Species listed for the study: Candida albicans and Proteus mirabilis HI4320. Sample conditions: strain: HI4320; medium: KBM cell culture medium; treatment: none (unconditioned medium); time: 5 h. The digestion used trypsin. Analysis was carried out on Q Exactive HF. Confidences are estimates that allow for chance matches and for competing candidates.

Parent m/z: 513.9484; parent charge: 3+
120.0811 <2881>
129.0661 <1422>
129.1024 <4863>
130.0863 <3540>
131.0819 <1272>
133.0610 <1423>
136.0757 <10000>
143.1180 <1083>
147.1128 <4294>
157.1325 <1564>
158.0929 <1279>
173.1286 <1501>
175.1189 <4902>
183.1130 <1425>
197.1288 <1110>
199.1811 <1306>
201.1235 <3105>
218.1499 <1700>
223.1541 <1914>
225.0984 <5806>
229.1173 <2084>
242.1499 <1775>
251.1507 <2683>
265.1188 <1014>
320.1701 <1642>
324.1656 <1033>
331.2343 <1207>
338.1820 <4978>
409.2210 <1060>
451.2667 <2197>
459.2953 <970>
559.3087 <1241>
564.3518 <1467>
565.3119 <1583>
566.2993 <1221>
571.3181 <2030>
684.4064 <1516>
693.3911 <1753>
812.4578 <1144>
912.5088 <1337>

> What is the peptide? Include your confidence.
GALSHVQQM[+15.9949]IQLAK (near certain, 99%)

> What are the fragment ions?
147.1128 = y1 +K, 218.1499 = y2 +A, 331.2343 = y3 +L, 459.2953 = y4 +Q, 129.0661 = b2 +GA, 242.1499 = b3 +L, 565.3119 = b6 +SHV, 129.1024 = y1-H2O, 130.0863 = y1-NH3, 201.1235 = y2-NH3, 338.1820 = b7-H2O 2+, 324.1656 = int(SHV), 409.2210 = int(ALSH)